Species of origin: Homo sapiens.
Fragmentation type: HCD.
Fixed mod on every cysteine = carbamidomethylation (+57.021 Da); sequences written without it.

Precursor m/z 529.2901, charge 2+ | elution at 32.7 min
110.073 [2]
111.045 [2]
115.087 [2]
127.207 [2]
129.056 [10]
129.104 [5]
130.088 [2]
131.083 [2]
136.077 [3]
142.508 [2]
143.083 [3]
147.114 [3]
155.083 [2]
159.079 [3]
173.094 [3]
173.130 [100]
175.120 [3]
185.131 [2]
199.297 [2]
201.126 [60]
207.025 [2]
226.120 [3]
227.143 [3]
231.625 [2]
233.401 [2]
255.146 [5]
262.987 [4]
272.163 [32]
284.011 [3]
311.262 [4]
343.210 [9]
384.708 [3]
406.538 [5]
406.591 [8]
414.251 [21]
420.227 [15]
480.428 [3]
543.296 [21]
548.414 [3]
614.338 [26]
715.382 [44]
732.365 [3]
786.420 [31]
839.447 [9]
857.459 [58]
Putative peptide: SLAATAQ[Deamidated]AAPR 99%
PTMs: deamidation on Q7; Monoisotopic mass: 1056.5564 Da; Error: +8.8 ppm; Bonds covered: 8 of 10; Source protein: KH domain-containing RNA-binding protein QKI (QKI, Q96PU8); Residues: 217-227; Protein's organism: Homo sapiens; Neutral mass: 1056.566 Da
Ion assignments:
- 175.12: y(1)
- 343.21: y(3)
- 414.25: y(4)
- 543.30: y(5)
- 614.34: y(6)
- 715.38: y(7)
- 786.42: y(8)
- 857.46: y(9)
- 201.13: b(2)
- 272.16: b(3)
- 255.15: y(2)-NH3
- 384.71: y(8)-H2O 2+
- 839.45: y(9)-H2O
- 420.23: y(9)-H2O 2+
- 173.13: a(2)
- 115.09: int. AA-CO
- 143.08: int. AA
- 155.08: int. AT-H2O
- 173.09: int. AT
- 185.13: int. LA